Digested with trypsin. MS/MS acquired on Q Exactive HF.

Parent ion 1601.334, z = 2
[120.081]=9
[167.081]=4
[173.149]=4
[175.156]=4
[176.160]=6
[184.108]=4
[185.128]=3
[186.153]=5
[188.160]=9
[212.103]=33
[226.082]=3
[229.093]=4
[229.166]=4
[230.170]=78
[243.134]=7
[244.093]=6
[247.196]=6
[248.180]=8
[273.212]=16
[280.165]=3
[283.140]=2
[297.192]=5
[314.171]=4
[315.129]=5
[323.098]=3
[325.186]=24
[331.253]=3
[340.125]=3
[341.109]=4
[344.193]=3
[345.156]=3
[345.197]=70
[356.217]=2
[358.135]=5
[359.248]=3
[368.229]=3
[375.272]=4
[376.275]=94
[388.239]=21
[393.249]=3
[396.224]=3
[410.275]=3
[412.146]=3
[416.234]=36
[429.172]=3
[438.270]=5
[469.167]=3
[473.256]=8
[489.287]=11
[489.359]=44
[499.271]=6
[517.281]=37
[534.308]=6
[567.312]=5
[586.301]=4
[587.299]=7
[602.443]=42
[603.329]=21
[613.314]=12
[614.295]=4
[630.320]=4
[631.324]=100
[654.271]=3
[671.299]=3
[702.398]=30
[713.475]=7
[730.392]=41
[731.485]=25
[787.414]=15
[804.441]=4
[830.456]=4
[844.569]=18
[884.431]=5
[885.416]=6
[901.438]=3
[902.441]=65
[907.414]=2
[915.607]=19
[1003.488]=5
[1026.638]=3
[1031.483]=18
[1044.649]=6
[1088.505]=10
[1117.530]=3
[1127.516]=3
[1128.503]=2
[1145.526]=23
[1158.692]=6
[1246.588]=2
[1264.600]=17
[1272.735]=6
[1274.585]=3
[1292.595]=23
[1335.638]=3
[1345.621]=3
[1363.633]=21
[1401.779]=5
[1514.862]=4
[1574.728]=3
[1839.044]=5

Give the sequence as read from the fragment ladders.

The precursor sits at m/z 1601.334 with charge 2+, so the neutral mass is 3200.653 Da.

From a start of water plus a proton (19.018), the y ions read from the C-terminal end:
y1 376.275: +357.257 = K(+229.16)
y2 489.359: +113.084 = L/I
y3 602.443: +113.084 = L/I
y4 731.485: +129.042 = E
y5 844.569: +113.084 = L/I
y6 915.607: +71.038 = A
y7 1044.649: +129.042 = E
y8 1158.692: +114.043 = N
y9 1272.735: +114.043 = N
y10 1401.779: +129.044 = E
y11 1514.862: +113.083 = L/I
y ion 1839.044: +324.182 = a stretch that the mass alone does not identify
What remains between the final y ion and the whole peptide (MH+)? 1362.62 = a stretch that the mass alone does not identify

b ladder (N-terminus first), start = proton (1.007):
b1 345.197: +344.190 = D with the terminal +229.16
b2 416.234: +71.037 = A
b3 517.281: +101.047 = T
b4 631.324: +114.043 = N
b5 730.392: +99.068 = V
b6 787.414: +57.022 = G
b7 902.441: +115.027 = D
b8 1031.483: +129.042 = E
b9 1088.505: +57.022 = G
b10 1145.526: +57.021 = G
b11 1292.595: +147.069 = F
b12 1363.633: +71.038 = A
b14 1574.728: +211.095 = a gap, perhaps N + P

Between the cleavages of b 1574.728 and y 1514.862, by the precursor mass: 113.08 = L/I

What the steps support is [TMT6plex]-DATNVGDEGGFA(211.095 Da)LLENNEALELLK[TMT6plex]; they leave the rest open. L is written for L/I.

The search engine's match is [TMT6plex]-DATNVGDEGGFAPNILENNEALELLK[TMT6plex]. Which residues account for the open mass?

Gap 211.095 -> PN (211.096)
Total: 3200.661 Da calculated, 3200.653 Da from the precursor.

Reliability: 99%
Fragment annotation: 120.08 imm F | 184.11 internal-PN-CO | 185.13 internal-AL | 212.10 internal-PN | 226.08 internal-EN-H2O | 229.09 internal-NN | 230.17 whole tag | 243.13 internal-LE | 244.09 internal-EN | 283.14 internal-APN | 314.17 internal-EAL | 315.13 internal-NEA | 325.19 internal-PNI | 340.13 internal-ENN-H2O | 345.20 b1 | 356.22 internal-ILE | 358.14 internal-ENN | 359.25 y1-NH3 | 376.28 y1 | 388.24 a2 | 396.22 internal-APNI | 416.23 b2 | 429.17 internal-NNEA | 438.27 internal-PNIL | 489.29 a3 | 489.36 y2 | 499.27 b3-H2O | 517.28 b3 | 567.31 internal-PNILE | 602.44 y3 | 603.33 a4 | 613.31 b4-H2O | 614.30 b4-NH3 | 631.32 b4 | 702.40 a5 | 713.48 y4-H2O | 730.39 b5 | 731.49 y4 | 787.41 b6 | 844.57 y5 | 884.43 b7-H2O | 885.42 b7-NH3 | 902.44 b7 | 915.61 y6 | 1003.49 a8 | 1026.64 y7-H2O | 1031.48 b8 | 1044.65 y7 | 1088.51 b9 | 1117.53 a10 | 1127.52 b10-H2O | 1128.50 b10-NH3 | 1145.53 b10 | 1158.69 y8 | 1264.60 a11 | 1272.74 y9 | 1274.59 b11-H2O | 1292.60 b11 | 1335.64 a12 | 1345.62 b12-H2O | 1363.63 b12 | 1401.78 y10 | 1514.86 y11 | 1574.73 b14 | 1839.04 y14